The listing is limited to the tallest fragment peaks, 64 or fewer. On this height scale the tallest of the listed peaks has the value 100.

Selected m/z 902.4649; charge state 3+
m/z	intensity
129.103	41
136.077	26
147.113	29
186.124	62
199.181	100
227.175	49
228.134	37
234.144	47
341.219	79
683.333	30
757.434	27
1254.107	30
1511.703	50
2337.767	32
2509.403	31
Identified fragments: y1-H2O (129.103), immonium Y (136.077), y1 (147.113), a2 (199.181), b2 (227.175), internal IN (228.134), y2 (234.144), b3 (341.219), y6 (683.333), y14 (1511.703)
Proposed sequence: IINVASIAGLAGNPPGSM[+15.9949]ETIAYNTSK, uncertain
Measured neutral mass: 2704.373 Da

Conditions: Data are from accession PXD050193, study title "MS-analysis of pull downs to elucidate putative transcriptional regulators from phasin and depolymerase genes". Species of origin: Cupriavidus necator H16. The peptides come from proteins digested with trypsin. Measured on Q Exactive HF. The peak lists were processed by MaxQuant, which moves fragments of known charge to their 1+ m/z.